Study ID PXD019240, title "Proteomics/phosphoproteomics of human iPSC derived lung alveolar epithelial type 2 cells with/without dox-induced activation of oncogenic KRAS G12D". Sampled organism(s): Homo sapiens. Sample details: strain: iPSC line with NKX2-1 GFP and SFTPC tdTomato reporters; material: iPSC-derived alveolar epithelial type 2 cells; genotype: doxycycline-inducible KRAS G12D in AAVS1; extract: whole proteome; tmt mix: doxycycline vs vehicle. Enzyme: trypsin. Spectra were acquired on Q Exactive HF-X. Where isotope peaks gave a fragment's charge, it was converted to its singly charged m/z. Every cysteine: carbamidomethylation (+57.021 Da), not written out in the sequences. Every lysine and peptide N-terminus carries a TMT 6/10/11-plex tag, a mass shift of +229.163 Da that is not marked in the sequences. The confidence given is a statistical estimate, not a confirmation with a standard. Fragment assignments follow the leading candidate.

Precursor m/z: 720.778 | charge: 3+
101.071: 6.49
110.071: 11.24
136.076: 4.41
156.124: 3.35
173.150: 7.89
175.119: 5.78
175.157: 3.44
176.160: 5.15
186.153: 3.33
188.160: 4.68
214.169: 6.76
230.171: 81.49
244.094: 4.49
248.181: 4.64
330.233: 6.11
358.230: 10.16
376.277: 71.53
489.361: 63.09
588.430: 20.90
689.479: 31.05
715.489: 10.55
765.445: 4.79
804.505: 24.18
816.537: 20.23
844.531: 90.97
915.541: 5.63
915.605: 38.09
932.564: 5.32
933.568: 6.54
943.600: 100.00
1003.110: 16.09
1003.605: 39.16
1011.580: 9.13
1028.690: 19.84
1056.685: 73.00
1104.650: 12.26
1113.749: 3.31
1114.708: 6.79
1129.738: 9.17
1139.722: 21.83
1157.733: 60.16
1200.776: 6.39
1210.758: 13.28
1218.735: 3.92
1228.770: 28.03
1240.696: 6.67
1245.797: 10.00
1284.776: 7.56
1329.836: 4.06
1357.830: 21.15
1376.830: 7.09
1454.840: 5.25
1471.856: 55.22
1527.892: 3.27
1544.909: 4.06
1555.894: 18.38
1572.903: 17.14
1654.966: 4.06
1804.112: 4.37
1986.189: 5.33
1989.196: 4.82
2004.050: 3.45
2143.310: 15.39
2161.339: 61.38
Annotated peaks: y(1) at 376.277, y(2) at 489.361, y(3) at 588.430, y(4) at 689.479, y(5) at 804.505, y(6) at 932.564, y(7) at 1003.605, y(8) at 1104.650, b(1) at 358.230, b(2) at 715.489, b(3) at 844.531, b(4) at 943.600, b(5) at 1056.685, b(6) at 1157.733, b(7) at 1228.770, b(9) at 1471.856, b(10) at 1572.903, y(6)-NH3 at 915.541, b(6)-H2O at 1139.722, b(7)-H2O at 1210.758, b(9)-NH3 at 1454.840, a(1) at 330.233, a(3) at 816.537, a(4) at 915.605, a(5) at 1028.690, a(6) at 1129.738, a(7) at 1200.776, a(10) at 1544.909, internal QD at 244.094, immonium Q at 101.071, tag ion at 230.171
Top candidate: QKEVITAQDTVIK
Certainty: firm, 99%
Could also be: none found
Chemical formula: C88[13C]12H173N20[15N]3O28; Theoretical neutral mass: 2159.3134 Da; Explained intensity: 77%; Backbone bonds with an ion: 12 of 12; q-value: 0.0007; From protein: Structural maintenance of chromosomes protein 2 (SMC2, O95347); Residues: 878-890; Protein's organism: Homo sapiens; Stretches of unproven order: none